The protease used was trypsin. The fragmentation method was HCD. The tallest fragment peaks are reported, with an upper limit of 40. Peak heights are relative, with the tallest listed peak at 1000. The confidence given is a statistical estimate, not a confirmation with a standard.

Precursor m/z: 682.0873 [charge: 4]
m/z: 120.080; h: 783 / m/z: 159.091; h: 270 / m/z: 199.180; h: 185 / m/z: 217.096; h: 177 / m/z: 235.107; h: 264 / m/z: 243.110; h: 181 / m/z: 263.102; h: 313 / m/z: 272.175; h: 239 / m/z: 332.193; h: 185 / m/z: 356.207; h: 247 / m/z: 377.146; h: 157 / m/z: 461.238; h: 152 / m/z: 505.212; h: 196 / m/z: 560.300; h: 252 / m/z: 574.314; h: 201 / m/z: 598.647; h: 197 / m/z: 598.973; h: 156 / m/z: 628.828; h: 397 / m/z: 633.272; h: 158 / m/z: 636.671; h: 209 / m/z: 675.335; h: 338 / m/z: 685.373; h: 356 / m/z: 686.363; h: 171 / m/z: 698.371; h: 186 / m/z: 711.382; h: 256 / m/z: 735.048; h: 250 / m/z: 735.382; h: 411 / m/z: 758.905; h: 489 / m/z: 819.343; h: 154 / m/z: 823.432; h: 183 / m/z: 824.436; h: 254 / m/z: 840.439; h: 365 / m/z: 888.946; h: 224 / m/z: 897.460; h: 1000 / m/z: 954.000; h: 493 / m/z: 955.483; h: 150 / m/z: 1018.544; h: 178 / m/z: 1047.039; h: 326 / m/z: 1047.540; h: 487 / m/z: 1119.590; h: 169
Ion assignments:
y3 +GQK 332.19
y4 +E 461.24
y5 +I 574.31
y6 +H 711.38
y9 +GHL 1018.54
y10 +T 1119.59
y10(2+) 560.30
y11(2+) +H 628.83
y12(2+) +L 685.37
y13(2+) +F 758.91
y14(2+) +Y 840.44
y15(2+) +N 897.46
y15(3+) 598.65
y16(2+) +I 954.00
y17(2+) +W 1047.04
y17(3+) 698.37
b2 +FD 263.10
b3 +N 377.15
b4 +Q 505.21
b5 +Q 633.27
b6 +W 819.34
y15-NH3(2+) 888.95
a2 235.11
NQ internal 243.11
imm(F) 120.08
imm(W) 159.09
y17(2+) isotope 1047.54
Possible sequences: {"FDNQQWINYFLHTGHLHIEGQK": "almost certain, 99%"}
Chemical formula: C126H177N35O34 | Calculated monoisotopic mass: 2724.3197 Da | Error: +0.1 ppm | Share of listed intensity explained: 74% | Bond coverage: 16 of 21 | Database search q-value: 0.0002 | Observed mass: 2724.320 Da